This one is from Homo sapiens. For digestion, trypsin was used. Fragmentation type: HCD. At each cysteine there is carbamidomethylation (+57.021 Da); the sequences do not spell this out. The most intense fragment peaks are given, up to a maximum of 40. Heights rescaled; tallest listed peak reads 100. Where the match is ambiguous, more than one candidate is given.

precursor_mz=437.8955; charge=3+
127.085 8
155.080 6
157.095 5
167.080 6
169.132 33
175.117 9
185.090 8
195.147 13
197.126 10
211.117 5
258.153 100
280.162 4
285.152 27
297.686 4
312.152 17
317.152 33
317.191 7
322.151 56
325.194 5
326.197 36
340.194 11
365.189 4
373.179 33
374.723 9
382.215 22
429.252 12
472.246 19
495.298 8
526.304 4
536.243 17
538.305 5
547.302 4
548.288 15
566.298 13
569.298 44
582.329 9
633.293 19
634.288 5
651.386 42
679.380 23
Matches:
  GPARPSLPVDM(ox)R 0.99
Modifications: oxidation on M11
Share of listed intensity explained: 85%
Bonds covered: 7 of 11
Source protein: Carboxypeptidase A5 (CPA5, Q8WXQ8)
Position in protein: 72-83
Protein's organism: Homo sapiens
Stretches of unproven order: G1-P2, A3-R4, P5-S6, V9-D10
What each peak is: a2 at 127.085; b2 at 155.080; internal PS-CO at 157.095; internal PS-H2O at 167.080; internal PV-CO at 169.132; y1 at 175.117; internal PS at 185.090; internal PV at 197.126; y2-CH4SO at 258.153; y5-CH4SO 2+ at 285.152; internal PVD at 312.152; y5 2+ at 317.152; y2 at 322.151; internal PAR at 325.194; b7 2+ at 340.194; b4-NH3 at 365.189; y3-CH4SO at 373.179; b4 at 382.215; b9-H2O 2+ at 429.252; y4-CH4SO at 472.246; y4 at 536.243; a6 at 538.305; b6-H2O at 548.288; b6 at 566.298; y5-CH4SO at 569.298; y5 at 633.293; a7 at 651.386; b7 at 679.380